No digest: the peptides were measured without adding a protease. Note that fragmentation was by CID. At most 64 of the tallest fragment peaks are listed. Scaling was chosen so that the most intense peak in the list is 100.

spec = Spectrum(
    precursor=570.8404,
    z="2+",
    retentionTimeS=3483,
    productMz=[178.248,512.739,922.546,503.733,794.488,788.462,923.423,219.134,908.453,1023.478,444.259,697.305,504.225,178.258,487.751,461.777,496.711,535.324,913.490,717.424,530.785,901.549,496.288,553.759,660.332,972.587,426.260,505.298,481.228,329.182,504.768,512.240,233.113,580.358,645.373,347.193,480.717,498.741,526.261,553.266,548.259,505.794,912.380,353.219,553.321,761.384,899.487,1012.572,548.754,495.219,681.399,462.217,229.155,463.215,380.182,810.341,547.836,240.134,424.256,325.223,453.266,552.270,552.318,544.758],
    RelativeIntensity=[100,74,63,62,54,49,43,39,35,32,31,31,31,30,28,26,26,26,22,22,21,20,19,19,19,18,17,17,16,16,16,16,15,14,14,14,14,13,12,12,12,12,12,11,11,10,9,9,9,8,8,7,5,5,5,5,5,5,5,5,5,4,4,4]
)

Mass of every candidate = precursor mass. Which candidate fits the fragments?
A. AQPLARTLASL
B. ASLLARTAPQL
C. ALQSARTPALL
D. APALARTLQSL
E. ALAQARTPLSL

D.

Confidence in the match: 99%
Ion assignments: b9 (922.546), b8 (794.488), y7 (788.462), y2 (219.134), b9(2+) (461.777), y10(2+) (535.324), y6 (717.424), y8 (901.549), b10-18(2+) (496.288), y9 (972.587), b10(2+) (505.298), y3-18 (329.182), b6 (580.358), y3 (347.193), b4 (353.219), b7 (681.399), b3 (240.134), b5 (424.256), a4 (325.223), b9-17(2+) (453.266)